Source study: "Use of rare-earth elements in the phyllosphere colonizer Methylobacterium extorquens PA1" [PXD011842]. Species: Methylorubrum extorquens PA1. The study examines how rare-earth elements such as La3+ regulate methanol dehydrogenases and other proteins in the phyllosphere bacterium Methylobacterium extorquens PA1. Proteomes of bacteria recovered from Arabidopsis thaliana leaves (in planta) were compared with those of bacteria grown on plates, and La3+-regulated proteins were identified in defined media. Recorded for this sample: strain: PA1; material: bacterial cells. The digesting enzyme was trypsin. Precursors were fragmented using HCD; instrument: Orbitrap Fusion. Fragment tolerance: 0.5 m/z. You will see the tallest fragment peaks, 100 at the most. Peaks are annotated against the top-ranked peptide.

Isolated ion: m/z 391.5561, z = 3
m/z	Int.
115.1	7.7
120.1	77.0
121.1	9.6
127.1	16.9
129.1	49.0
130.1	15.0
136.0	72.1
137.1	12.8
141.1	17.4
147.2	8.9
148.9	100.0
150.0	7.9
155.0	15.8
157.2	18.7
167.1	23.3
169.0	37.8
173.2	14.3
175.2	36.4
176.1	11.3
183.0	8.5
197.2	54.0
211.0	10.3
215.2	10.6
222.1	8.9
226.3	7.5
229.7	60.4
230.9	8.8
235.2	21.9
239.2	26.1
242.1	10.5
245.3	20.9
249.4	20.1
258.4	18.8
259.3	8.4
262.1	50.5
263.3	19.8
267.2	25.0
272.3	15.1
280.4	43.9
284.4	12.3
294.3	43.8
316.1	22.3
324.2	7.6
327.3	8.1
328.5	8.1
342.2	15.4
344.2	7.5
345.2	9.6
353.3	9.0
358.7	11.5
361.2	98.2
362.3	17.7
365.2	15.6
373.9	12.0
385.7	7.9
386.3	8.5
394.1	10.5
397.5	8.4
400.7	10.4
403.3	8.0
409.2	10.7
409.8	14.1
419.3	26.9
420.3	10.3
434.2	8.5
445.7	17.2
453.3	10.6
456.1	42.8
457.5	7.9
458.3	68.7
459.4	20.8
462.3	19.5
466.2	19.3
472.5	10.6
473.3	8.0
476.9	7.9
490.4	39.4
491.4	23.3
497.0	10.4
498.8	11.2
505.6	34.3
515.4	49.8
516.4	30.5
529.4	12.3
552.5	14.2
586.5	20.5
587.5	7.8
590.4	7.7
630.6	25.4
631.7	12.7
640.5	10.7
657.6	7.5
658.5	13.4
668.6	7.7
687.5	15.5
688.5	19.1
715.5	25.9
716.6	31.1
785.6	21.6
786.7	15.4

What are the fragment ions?
175.2 = y1 +R | 262.1 = y2 +S | 361.2 = y3 +V | 458.3 = y4 +P | 229.7 = y4^2+ | 515.4 = y5 +G | 258.4 = y5^2+ | 586.5 = y6 +A | 456.1 = y9^2+ +RAP | 505.6 = y10^2+ +V | 419.3 = b3 +YVR | 490.4 = b4 +A | 658.5 = b6 +PA | 157.2 = y1-H2O | 344.2 = y3-NH3 | 235.2 = a2 | 385.7 = prec-H2O^3+ | 136.0 = Imm-Y | 362.3 = y3 iso1 | 420.3 = b3 iso1 | 459.4 = y4 iso1

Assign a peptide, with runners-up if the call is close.
YVRAPAGPVSR
Reliability: very strong, 99%

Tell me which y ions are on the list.
y1, y2, y3, y4, y5, y6, y9 and y10.